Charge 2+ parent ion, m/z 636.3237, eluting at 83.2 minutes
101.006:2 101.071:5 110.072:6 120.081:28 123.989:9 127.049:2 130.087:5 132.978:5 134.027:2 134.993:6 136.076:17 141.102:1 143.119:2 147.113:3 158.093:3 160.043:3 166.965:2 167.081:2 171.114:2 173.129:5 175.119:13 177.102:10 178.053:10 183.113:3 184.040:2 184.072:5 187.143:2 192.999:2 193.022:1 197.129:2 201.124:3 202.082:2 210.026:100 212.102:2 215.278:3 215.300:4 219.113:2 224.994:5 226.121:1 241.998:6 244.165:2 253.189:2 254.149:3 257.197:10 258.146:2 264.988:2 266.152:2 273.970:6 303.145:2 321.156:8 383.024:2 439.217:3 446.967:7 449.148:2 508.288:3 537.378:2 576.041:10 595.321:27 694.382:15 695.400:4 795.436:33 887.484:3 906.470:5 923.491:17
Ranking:
#1 GSGFQTVSGLYR (99%)
PTMs: none; Elemental formula: C56H86N16O18; Calculated monoisotopic mass: 1270.6306 Da; Precursor error: +1.8 ppm; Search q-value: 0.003; Residues the ladder does not order: G1-G3, G9-Y11
Ion assignments: immonium Q (101.071), immonium F (120.081), b2-H2O (127.049), immonium Y (136.076), y1-NH3 (158.093), y1 (175.119), b3-H2O (184.072), b3 (202.082), int SGL (258.146), y2-NH3 (321.156), y4 (508.288), y5 (595.321), y6 (694.382), y7 (795.436), y8-NH3 (906.470), y8 (923.491)

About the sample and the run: The sample under study is from Ixodes scapularis. Sample details: material: salivary gland extracellular vesicles; time: partially fed adult female, 24 hours ex vivo culture; medium: L15C300 vesicle-free medium; extract: sucrose gradient vesicle fraction. Digested with trypsin. Instrument for these spectra: Q Exactive HF.